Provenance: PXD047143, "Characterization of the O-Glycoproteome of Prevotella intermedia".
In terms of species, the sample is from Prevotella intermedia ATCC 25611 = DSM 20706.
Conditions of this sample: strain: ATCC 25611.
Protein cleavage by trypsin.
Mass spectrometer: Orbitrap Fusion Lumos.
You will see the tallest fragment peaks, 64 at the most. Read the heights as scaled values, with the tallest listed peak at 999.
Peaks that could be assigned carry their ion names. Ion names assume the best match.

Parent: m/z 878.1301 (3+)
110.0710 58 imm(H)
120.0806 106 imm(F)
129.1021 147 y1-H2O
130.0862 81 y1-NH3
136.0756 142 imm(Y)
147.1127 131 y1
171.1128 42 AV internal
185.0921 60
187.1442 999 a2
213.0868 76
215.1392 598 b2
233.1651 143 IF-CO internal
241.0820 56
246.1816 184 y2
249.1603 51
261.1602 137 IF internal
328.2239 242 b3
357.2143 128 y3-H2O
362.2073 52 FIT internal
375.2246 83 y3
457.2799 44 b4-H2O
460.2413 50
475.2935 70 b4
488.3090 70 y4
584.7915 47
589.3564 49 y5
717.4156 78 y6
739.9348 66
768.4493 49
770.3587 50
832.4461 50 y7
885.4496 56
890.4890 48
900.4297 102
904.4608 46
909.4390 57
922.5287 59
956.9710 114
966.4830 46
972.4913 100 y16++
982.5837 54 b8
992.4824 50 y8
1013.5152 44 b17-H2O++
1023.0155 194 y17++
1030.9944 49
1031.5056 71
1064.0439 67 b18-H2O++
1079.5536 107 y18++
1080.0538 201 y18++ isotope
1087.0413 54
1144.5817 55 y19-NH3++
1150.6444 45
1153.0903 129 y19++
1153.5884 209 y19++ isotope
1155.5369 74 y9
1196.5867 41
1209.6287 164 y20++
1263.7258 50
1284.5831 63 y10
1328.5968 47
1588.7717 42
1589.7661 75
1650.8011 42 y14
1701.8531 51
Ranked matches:
1. TIIFITHRPAVVEYC(+57.02)DQTIEVK, near certain
PTMs: carbamidomethylation on C15; Mass error: -1.7 ppm; Matched intensity: 77%; Measured neutral mass: 2631.368 Da